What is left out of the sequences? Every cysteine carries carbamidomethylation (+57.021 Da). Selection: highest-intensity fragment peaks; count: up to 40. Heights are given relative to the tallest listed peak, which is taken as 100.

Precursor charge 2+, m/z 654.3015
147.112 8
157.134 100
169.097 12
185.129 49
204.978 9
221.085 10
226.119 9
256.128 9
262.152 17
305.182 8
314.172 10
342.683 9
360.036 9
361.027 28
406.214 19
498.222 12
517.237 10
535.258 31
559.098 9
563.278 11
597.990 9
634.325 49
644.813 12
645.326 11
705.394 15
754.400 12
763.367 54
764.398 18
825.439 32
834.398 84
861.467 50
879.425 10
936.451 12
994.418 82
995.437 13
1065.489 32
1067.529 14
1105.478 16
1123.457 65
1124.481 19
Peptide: ALECAEVECVK
Conf.: 99%
Modifications: only the fixed ones; Error: -1.0 ppm; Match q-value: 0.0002; Protein: non-specific serine/threonine protein kinase (LOC113507599, A0A7E5WZD4); Taxon: Trichoplusia ni; Order not shown by the fragments: A1-L2, C9-V10
Annotation: 147.112 (y1), 157.134 (a2), 185.129 (b2), 314.172 (b3), 406.214 (y3), 517.237 (y4-H2O), 535.258 (y4), 634.325 (y5), 763.367 (y6), 834.398 (y7), 994.418 (y8), 1105.478 (y9-H2O), 1123.457 (y9)

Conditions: Organisms in this study: Spodoptera frugiperda and Trichoplusia ni. Sample conditions: strain: High Five; material: cells; extract: tryptic peptides, high pH reversed-phase prefractionated; method: MaxQuant Andromeda peak list, HCD FTMS. Peptides were produced with trypsin as the protease. Fragments with a clear isotope pattern were recalculated as singly charged ions.